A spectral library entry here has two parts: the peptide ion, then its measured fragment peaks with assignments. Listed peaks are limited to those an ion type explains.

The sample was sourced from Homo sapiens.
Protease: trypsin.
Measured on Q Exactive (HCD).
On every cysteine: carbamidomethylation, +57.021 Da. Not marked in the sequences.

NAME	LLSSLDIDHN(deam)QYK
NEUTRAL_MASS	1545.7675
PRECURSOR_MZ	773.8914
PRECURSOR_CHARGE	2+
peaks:
110.07 <8> = immonium H | 129.10 <22> = y1-H2O | 130.09 <9> = y1-NH3 | 136.08 <9> = immonium Y | 147.11 <16> = y1 | 173.13 <7> = LS-CO internal |
175.07 <6> = SS internal | 199.18 <100> = a2 | 201.12 <10> = LS internal | 227.18 <51> = b2 | 253.09 <4> = DH internal | 270.14 <18> = LSS-H2O internal |
288.15 <6> = LSS internal | 296.20 <9> = b3-H2O | 310.18 <22> = y2 | 314.21 <11> = b3 | 316.15 <7> = SLD internal | 381.15 <5> = HN(deam)Q internal |
383.23 <14> = b4-H2O | 401.24 <6> = b4 | 403.18 <17> = SSLD internal | 420.22 <10> = y3-H2O | 421.21 <12> = y3-NH3 | 438.23 <18> = y3 |
481.20 <4> = DIDH internal | 517.23 <7> = y8++ | 553.26 <42> = y4 | 573.77 <11> = y9++ | 617.29 <14> = y10++ | 629.35 <6> = b6 |
651.80 <6> = y11-H2O++ | 660.81 <38> = y11++ | 690.32 <63> = y5 | 717.35 <13> = y12++ | 787.34 <6> = y6-H2O | 805.35 <34> = y6 |
900.42 <6> = y7-H2O | 918.43 <26> = y7 | 994.52 <5> = b9 | 1015.45 <8> = y8-H2O | 1016.44 <5> = y8-NH3 | 1033.46 <51> = y8 |
1109.55 <7> = b10 | 1146.54 <21> = y9 | 1233.57 <25> = y10 | 1237.60 <7> = b11 | 1302.59 <14> = y11-H2O | 1320.61 <77> = y11
Match probability: 99%

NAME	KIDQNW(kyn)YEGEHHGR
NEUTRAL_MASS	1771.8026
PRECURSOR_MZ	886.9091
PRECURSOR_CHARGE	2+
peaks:
101.11 <7> = a1 | 175.12 <21> = y1 | 232.14 <57> = y2 | 242.19 <9> = b2 | 244.09 <14> = DQ internal | 305.12 <5> = NW(kyn) internal |
339.20 <8> = b3-H2O | 357.21 <33> = b3 | 358.13 <6> = DQN internal | 369.20 <57> = y3 | 468.24 <6> = b4-NH3 | 471.22 <7> = IDQN internal |
485.27 <7> = b4 | 506.26 <61> = y4 | 582.29 <14> = b5-NH3 | 599.31 <10> = b5 | 635.30 <8> = y5 | 692.32 <79> = y6 |
699.80 <6> = y11-H2O++ | 700.29 <20> = y11-NH3++ | 708.80 <14> = y11++ | 757.31 <8> = y12-H2O++ | 757.80 <11> = y12-NH3++ | 766.32 <42> = y12++ |
789.39 <12> = b6 | 803.35 <7> = y7-H2O | 814.35 <6> = y13-NH3++ | 821.36 <60> = y7 | 877.90 <41> = prec-H2O++ | 878.40 <100> = prec-NH3++ |
952.45 <7> = b7 | 984.42 <76> = y8 | 1081.49 <13> = b8 | 1157.47 <27> = y9-NH3 | 1174.50 <44> = y9 | 1267.56 <12> = b10 |
1271.51 <8> = y10-NH3 | 1288.54 <44> = y10 | 1399.58 <15> = y11-NH3 | 1404.62 <18> = b11 | 1416.60 <34> = y11 | 1514.60 <8> = y12-NH3 |
1531.62 <40> = y12 | 1541.67 <12> = b12 | 1644.71 <10> = y13
Match probability: 90%